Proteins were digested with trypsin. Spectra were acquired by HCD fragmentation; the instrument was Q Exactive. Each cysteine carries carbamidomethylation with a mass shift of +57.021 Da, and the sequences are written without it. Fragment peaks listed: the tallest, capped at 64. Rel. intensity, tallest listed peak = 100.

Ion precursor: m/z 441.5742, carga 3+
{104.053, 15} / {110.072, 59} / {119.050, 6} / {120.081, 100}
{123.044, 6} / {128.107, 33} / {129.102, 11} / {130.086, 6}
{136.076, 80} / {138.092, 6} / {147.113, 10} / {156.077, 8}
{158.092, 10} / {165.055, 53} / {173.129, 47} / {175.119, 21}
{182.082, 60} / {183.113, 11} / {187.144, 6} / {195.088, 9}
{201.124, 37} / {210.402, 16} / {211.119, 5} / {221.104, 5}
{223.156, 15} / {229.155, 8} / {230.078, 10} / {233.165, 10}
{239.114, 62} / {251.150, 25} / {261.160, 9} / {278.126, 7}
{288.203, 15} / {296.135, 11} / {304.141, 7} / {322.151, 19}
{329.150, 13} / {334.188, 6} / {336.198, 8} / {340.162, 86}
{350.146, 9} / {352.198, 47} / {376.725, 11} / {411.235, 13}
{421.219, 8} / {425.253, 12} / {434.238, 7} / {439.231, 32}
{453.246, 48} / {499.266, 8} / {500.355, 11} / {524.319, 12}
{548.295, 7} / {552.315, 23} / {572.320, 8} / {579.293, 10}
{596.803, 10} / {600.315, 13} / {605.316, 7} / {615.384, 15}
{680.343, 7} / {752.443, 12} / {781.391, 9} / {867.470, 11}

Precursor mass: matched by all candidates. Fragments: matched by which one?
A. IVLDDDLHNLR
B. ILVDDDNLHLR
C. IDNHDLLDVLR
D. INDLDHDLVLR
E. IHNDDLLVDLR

D, that is, INDLDHDLVLR. Matches among the b and y ions: 3 for A, 3 for B, 4 for C, 10 for D and 5 for E.

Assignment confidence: confident, 99%
Annotated peaks:
175.119 y1 +R
288.203 y2 +L
500.355 y4 +LV
615.384 y5 +D
752.443 y6 +H
376.725 y6²⁺
867.470 y7 +D
434.238 y7²⁺
548.295 y9²⁺ +DL
605.316 y10²⁺ +N
158.092 y1-NH3
596.803 y10-NH3²⁺
110.072 immonium H